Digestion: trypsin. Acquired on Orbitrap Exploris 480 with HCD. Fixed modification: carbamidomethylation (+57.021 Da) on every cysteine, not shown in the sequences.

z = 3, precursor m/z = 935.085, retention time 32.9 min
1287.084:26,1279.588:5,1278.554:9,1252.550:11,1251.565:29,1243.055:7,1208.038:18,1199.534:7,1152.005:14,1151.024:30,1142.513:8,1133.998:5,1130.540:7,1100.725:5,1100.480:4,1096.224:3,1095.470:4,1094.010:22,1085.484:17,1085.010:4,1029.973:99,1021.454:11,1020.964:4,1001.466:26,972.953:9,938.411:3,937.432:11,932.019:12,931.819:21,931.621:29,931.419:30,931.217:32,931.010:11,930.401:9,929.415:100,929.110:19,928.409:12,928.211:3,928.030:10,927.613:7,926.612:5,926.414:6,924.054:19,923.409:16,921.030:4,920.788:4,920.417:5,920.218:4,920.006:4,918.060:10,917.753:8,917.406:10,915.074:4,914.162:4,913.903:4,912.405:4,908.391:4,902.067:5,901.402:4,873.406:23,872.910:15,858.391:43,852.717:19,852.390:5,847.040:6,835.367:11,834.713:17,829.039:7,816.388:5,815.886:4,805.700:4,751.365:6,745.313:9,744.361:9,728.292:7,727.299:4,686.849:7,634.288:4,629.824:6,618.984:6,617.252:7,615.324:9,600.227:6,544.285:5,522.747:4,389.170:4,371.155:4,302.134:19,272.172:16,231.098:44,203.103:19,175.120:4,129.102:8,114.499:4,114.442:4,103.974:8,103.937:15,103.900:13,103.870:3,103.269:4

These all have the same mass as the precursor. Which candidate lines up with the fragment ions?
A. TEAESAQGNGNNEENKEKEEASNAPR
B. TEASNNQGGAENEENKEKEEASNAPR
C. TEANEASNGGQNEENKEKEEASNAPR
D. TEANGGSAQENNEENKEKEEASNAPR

B, namely TEASNNQGGAENEENKEKEEASNAPR.

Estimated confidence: almost certain
Fragment matches: {"175.12": "y1+ +R", "272.17": "y2+ +P", "544.29": "y5+ +SNA", "615.32": "y6+ +A", "744.36": "y7+ +E", "873.41": "y8+ +E", "1130.54": "y10+ +EK", "629.82": "y11++ +K", "686.85": "y12++ +N", "751.37": "y13++ +E", "815.89": "y14++ +E", "872.91": "y15++ +N", "937.43": "y16++ +E", "972.95": "y17++ +A", "1001.47": "y18++ +G", "1029.97": "y19++ +G", "1094.01": "y20++ +Q", "1151.02": "y21++ +N", "1208.04": "y22++ +N", "1251.57": "y23++ +S", "834.71": "y23+++", "1287.08": "y24++ +A", "858.39": "y24+++", "901.40": "y25+++ +E", "231.10": "b2+ +TE", "302.13": "b3+ +A", "389.17": "b4+ +S", "617.25": "b6+ +NN", "745.31": "b7+ +Q", "930.40": "b10+ +GGA", "1020.96": "y19-H2O++", "1085.01": "y20-H2O++", "1085.48": "y20-NH3++", "1142.51": "y21-NH3++", "1199.53": "y22-NH3++", "1243.06": "y23-NH3++", "1278.55": "y24-NH3++", "371.16": "b4-H2O+", "600.23": "b6-NH3+", "727.30": "b7-H2O+", "728.29": "b7-NH3+", "1021.45": "b19-H2O++", "203.10": "a2+", "929.42": "parent-NH3+++", "816.39": "y14++ M+1"}